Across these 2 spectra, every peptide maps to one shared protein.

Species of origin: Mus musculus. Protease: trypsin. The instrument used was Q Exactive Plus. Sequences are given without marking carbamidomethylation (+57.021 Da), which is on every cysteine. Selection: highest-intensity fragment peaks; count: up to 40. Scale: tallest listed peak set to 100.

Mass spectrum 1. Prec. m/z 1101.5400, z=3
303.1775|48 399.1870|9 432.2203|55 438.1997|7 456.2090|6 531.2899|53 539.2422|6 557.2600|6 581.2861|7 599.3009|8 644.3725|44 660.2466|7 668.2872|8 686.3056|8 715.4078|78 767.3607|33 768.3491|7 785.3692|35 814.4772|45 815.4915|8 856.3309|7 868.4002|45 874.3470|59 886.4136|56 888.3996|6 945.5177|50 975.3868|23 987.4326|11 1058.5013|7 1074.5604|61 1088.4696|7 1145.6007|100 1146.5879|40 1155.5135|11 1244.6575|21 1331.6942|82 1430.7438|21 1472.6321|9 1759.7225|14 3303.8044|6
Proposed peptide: EGTPATEVTPTSSGDDVDLVSVAEMVALVEQR
Assignment confidence: 99%
Peak labels:
* 303.1775 = y2+
* 399.1870 = int. PATE
* 432.2203 = y3+
* 438.1997 = b5-H2O+
* 456.2090 = b5+
* 531.2899 = y4+
* 539.2422 = b6-H2O+
* 557.2600 = b6+
* 599.3009 = int. PATEVT
* 644.3725 = y5+
* 668.2872 = b7-H2O+
* 686.3056 = b7+
* 715.4078 = y6+
* 767.3607 = b8-H2O+
* 785.3692 = b8+
* 814.4772 = y7+
* 868.4002 = b9-H2O+
* 886.4136 = b9+
* 945.5177 = y8+
* 1074.5604 = y9+
* 1145.6007 = y10+
* 1244.6575 = y11+
* 1331.6942 = y12+

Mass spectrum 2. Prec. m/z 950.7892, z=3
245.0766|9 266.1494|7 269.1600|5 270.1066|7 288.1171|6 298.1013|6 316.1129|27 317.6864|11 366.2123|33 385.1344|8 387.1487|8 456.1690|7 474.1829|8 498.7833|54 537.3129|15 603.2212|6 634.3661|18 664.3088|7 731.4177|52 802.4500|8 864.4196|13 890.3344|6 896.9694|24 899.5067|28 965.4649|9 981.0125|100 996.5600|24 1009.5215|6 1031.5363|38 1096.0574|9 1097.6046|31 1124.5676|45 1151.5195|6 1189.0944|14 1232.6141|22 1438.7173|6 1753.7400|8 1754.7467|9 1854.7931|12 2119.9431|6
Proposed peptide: ADEASEGETPAPTRPEDTPPAPPPPPAR
Assignment confidence: 99%
Peak labels:
* 245.0766 = int. DE
* 266.1494 = int. PAP
* 269.1600 = y5++
* 288.1171 = a3+
* 298.1013 = b3-H2O+
* 316.1129 = b3+
* 317.6864 = y6++
* 366.2123 = y7++
* 387.1487 = b4+
* 456.1690 = b5-H2O+
* 474.1829 = b5+
* 498.7833 = y10++
* 537.3129 = y5+
* 603.2212 = b6+
* 634.3661 = y6+
* 731.4177 = y7+
* 802.4500 = y8+
* 890.3344 = b9+
* 896.9694 = y17++
* 899.5067 = y9+
* 981.0125 = y19++
* 996.5600 = y10+
* 1031.5363 = y20++
* 1096.0574 = y21++
* 1097.6046 = y11+
* 1124.5676 = y22++
* 1189.0944 = y23++
* 1232.6141 = y24++
* 1438.7173 = y14+
* 1753.7400 = b17+
* 1754.7467 = b17+ isotope
* 1854.7931 = b18+
* 2119.9431 = b21+

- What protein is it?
  F-box only protein 46 (Fbxo46, Q8BG80).

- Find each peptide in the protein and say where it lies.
  EGTPATEVTPTSSGDDVDLVSVAEMVALVEQR (151-182), ADEASEGETPAPTRPEDTPPAPPPPPAR (330-357).

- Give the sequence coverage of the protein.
  10% of the protein: 60 of 603 residues.